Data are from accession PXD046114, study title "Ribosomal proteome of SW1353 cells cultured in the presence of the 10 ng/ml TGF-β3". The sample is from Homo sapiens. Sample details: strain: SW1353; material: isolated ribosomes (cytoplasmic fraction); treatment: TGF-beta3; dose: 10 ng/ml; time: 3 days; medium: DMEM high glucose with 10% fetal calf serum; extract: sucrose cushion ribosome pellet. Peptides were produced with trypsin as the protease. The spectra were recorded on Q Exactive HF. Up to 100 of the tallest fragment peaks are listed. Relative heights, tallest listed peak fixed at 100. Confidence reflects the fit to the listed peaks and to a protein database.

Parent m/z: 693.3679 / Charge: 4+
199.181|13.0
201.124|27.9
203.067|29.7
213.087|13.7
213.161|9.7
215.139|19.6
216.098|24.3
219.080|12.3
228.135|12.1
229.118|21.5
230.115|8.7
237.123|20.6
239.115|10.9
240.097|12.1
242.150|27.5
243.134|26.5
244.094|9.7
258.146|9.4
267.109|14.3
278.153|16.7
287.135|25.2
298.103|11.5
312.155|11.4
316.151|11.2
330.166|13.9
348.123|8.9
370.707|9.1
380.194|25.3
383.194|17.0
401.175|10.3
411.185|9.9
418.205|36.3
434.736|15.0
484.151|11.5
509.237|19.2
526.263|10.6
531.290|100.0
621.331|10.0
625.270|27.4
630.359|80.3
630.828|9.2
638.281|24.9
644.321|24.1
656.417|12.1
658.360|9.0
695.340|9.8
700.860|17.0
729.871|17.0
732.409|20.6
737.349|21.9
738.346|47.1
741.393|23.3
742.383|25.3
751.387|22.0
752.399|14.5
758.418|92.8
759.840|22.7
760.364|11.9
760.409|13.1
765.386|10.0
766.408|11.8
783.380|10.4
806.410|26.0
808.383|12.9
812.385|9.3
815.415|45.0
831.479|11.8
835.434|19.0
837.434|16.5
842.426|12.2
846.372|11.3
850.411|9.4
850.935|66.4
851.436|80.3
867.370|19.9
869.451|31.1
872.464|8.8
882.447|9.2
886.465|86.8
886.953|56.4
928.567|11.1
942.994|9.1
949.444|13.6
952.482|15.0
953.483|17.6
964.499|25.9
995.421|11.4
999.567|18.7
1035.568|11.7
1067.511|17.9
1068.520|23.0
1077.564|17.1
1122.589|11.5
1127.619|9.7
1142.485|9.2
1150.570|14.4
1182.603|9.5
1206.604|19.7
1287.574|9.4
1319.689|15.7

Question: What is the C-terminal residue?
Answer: Arginine, written R.

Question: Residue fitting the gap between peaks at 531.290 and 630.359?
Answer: The interval measures 99.069 and matches valine (V), residue mass 99.068.

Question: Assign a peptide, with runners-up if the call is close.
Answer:
- LEHEEVATQLHLTQAALQQVLNER: 99%

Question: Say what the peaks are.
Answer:
m/z 531.290: y4
m/z 758.418: y6
m/z 886.465: y7
m/z 851.436: b15++ isotope
m/z 630.359: y5
m/z 850.935: b15++
m/z 815.415: b14++
m/z 418.205: y3
m/z 869.451: y7-NH3
m/z 201.124: int(EV-CO)
m/z 242.150: int(QL)
m/z 243.134: b2
m/z 806.410: b14-H2O++
m/z 380.194: b3
m/z 742.383: b13-H2O++
m/z 287.135: y2-NH3
m/z 638.281: b5
m/z 216.098: int(NE-CO)
m/z 644.321: b11++
m/z 741.393: y6-NH3
m/z 751.387: b13++
m/z 737.349: b6
m/z 229.118: int(EV)
m/z 215.139: a2
m/z 509.237: b4
m/z 999.567: y8
m/z 700.860: b12++
m/z 434.736: y7-H2O++
m/z 1150.570: b10
m/z 267.109: int(EH)
m/z 808.383: b7
m/z 842.426: b15-NH3++
m/z 228.135: int(QV)
m/z 239.115: int(EH-CO)
m/z 401.175: y3-NH3
m/z 213.161: int(VL)
m/z 244.094: int(NE)
m/z 942.994: b17++
m/z 370.707: y6-H2O++
m/z 230.115: int(TQ)

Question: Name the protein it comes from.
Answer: Testis-expressed protein 13C (TEX13C, A0A0J9YWL9), residues 116 to 139.

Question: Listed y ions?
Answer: y3, y4, y5, y6, y7 and y8.

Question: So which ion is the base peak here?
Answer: The ion observed at m/z 531.290 is y4. It represents the last 4 residues (LNER), charge 1+.

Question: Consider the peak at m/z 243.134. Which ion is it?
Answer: The signal at m/z 243.134 corresponds to b2, namely the first 2 residues (LE), charge 1+.